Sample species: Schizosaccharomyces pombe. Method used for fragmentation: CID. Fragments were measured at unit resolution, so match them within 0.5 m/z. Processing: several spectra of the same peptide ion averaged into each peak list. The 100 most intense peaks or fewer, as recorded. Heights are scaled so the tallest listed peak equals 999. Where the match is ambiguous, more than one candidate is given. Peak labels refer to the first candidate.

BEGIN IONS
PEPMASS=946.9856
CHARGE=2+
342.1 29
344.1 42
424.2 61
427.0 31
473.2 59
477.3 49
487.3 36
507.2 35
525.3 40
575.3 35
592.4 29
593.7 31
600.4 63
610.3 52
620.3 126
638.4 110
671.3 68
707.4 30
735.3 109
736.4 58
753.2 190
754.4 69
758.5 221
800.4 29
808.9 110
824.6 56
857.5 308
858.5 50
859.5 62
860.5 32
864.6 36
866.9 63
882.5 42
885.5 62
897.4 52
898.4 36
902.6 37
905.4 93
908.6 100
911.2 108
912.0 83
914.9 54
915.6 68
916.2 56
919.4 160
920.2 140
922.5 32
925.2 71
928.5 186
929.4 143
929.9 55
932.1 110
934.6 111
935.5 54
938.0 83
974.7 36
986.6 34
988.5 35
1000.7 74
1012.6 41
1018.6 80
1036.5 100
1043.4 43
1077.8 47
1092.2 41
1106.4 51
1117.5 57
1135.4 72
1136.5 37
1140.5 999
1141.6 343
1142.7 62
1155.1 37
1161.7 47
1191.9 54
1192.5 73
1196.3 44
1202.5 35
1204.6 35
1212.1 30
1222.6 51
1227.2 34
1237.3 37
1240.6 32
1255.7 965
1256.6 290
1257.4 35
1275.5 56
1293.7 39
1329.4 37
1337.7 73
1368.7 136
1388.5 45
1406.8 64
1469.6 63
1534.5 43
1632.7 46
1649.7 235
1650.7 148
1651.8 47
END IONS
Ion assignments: 342.1 [y3-17]; 424.2 [b3]; 487.3 [y4]; 507.2 [b4-18]; 525.3 [b4]; 600.4 [y5]; 610.3 [a5]; 620.3 [b5-18]; 638.4 [b5]; 671.3 [y6]; 735.3 [b6-18]; 736.4 [b6-18 isotope]; 753.2 [b6]; 758.5 [y7]; 808.9 [y15^2+]; 857.5 [y8]; 858.5 [y8 isotope]; 919.4 [b8-18]; 938.0 [precursor-18^2+]; 1018.6 [b9-18]; 1036.5 [b9]; 1117.5 [b10-18]; 1140.5 [y11]; 1141.6 [y11 isotope]; 1204.6 [b11-18]; 1222.6 [b11]; 1255.7 [y12]; 1256.6 [y12 isotope]; 1293.7 [b12]; 1368.7 [y13]; 1406.8 [b13]; 1632.7 [b15-17]; 1649.7 [b15]; 1650.7 [b15 isotope]
Likeliest peptide: FEFTIDPSVVSAIQDPK
Reliability: 0.99
Close rivals: none
PTMs: none; Chemical formula: C87H133N19O28; Bonds covered: 11 of 16